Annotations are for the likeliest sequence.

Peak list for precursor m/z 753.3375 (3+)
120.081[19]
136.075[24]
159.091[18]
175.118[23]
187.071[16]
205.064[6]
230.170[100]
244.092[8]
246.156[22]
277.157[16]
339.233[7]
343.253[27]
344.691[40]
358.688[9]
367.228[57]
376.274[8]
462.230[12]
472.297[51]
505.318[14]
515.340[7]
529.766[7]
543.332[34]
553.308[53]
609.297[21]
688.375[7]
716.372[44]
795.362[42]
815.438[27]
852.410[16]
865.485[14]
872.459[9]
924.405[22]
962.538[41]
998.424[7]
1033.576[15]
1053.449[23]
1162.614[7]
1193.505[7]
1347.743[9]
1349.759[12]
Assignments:
m/z 175.118: y1 +R
m/z 246.156: y2 +A
m/z 462.230: y4 +SE
m/z 609.297: y5 +F
m/z 795.362: y7 +GE
m/z 924.405: y8 +E
m/z 1053.449: y9 +E
m/z 367.228: b1 +(+229.16)-H
m/z 553.308: b2 +W
m/z 277.157: b2²⁺
m/z 716.372: b3 +Y
m/z 358.688: b3²⁺
m/z 815.438: b4 +V
m/z 872.459: b5 +G
m/z 529.766: b7²⁺ +EG
m/z 1193.505: y11-CH4SO
m/z 339.233: a1
m/z 688.375: a3
m/z 187.071: GE internal
m/z 205.064: GM(+15.99) internal
m/z 244.092: GEG internal
m/z 120.081: imm(F)
m/z 136.075: imm(Y)
m/z 159.091: imm(W)
m/z 230.170: whole tag
Proposed peptide: (+229.16)-HWYVGEGM(+15.99)EEGEFSEAR (confidence 99%)
Mods: a TMT 6/10/11-plex tag on the N-terminus and oxidation on M8 | Share of listed intensity explained: 66% | Measured neutral mass: 2256.991 Da | Stretches of unproven order: E6-G7, G11-E12, S14-E15

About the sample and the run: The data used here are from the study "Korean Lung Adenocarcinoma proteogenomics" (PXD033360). Organism(s): Homo sapiens. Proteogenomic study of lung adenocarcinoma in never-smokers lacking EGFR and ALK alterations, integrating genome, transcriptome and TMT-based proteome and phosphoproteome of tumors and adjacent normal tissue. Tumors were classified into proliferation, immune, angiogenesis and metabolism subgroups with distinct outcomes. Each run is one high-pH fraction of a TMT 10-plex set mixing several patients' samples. Sample conditions: material: lung tissue; clinical group: never-smoker lung adenocarcinoma without EGFR or ALK alteration; extract: tryptic peptides, high-pH reversed-phase fraction, global proteome; fraction: 12. Proteolysis: trypsin. The spectra come from Q Exactive, and fragmentation was by HCD.